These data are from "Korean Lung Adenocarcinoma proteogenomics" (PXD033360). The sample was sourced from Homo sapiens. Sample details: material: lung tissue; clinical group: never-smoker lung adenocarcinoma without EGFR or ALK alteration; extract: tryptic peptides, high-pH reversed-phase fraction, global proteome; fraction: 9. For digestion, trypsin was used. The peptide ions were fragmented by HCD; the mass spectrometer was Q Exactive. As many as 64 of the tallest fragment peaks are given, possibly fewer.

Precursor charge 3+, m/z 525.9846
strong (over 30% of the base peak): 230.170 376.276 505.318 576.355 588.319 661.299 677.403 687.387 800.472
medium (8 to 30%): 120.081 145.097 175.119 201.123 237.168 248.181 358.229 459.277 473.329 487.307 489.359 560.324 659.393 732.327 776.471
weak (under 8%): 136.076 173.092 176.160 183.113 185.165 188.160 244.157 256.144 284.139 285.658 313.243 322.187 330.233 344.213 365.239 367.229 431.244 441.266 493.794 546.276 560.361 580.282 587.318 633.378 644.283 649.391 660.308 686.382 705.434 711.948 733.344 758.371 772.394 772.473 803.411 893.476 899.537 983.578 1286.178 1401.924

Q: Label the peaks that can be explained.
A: b4 at 687.39, b3 at 588.32, y1 at 376.28, intact tag at 230.17, b5 at 800.47, y2 at 505.32, y4 at 677.40, y3 at 576.36, y4-H2O at 659.39, b1 at 358.23, b2 at 459.28, internal TA-CO at 145.10, a3 at 560.32, y2-H2O at 487.31, y5 at 776.47, internal VT at 201.12, internal TA at 173.09, a5 at 772.47, a1 at 330.23, b2-H2O at 441.27, internal VT-H2O at 183.11, y2-H2O^2 at 244.16, b6 at 899.54

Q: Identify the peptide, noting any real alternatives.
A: [+229.1629]-QTEVLVTAEK[+229.1629] (prob. 99%)